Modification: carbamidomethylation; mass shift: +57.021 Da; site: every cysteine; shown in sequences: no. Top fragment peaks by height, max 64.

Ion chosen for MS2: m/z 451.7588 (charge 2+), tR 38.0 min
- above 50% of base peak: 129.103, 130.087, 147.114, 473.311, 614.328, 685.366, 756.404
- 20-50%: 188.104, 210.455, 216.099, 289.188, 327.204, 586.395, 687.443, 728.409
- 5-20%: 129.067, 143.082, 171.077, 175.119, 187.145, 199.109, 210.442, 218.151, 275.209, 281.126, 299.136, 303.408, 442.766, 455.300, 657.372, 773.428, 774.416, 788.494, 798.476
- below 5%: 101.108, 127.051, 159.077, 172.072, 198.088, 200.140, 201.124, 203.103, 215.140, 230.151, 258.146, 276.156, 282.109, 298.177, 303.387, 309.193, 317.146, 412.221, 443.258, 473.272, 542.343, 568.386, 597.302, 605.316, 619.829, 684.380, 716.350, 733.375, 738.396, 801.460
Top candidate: TGLRADAAK
Match probability: 0.99
Modified residues: none; Chemical formula: C37H67N13O13; Calculated monoisotopic mass: 901.4981 Da; Error: +5.4 ppm; Intensity explained: 51%; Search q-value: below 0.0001; Protein match: Protein stunted (sun, Q9VXN2); Measured neutral mass: 901.503 Da; Order not shown by the fragments: L3-D6
Annotation:
101.11 → imm. K
129.10 → y1-H2O
130.09 → y1-NH3
147.11 → y1
159.08 → b2
200.14 → y2-H2O
201.12 → y2-NH3
218.15 → y2
289.19 → y3
597.30 → b6-NH3
614.33 → b6
657.37 → a7
685.37 → b7
728.41 → a8
738.40 → b8-H2O
756.40 → b8
801.46 → y8
Looks chimeric with: NTTIPTKK [z=2] - b2 216.10, y2 275.21, b3 317.15, y4 473.31, y5 586.40, y6 687.44, y7 788.49

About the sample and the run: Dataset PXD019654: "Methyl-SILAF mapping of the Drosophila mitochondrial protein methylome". The origin of the sample is Drosophila melanogaster. Protease for the digest: trypsin. Fragmentation = HCD.